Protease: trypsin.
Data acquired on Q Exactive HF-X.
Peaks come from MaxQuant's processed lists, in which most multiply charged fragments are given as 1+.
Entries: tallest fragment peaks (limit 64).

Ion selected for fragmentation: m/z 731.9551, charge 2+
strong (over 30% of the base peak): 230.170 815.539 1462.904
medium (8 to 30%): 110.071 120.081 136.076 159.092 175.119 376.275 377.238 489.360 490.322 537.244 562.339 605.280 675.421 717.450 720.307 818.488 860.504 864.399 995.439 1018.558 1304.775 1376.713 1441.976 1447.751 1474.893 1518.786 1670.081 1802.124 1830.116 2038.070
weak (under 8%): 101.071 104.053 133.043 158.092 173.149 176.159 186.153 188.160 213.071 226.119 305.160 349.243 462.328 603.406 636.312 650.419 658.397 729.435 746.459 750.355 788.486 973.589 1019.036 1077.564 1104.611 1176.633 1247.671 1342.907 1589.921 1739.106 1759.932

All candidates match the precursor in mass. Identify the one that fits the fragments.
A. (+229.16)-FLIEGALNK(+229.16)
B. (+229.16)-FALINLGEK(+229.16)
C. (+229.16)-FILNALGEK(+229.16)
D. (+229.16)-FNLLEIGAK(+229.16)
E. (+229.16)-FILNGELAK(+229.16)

C fits best.

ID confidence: 99%
Ion assignments: 230.170 is intact tag, 1462.904 is precursor, 376.275 is y1, 377.238 is b1, 120.081 is imm. F, 490.322 is b2, 562.339 is y3, 717.450 is b4, 675.421 is y4, 860.504 is y6, 349.243 is a1, 788.486 is b5, 603.406 is b3, 973.589 is y7, 746.459 is y5, 729.435 is y5-NH3, 658.397 is y4-NH3, 462.328 is a2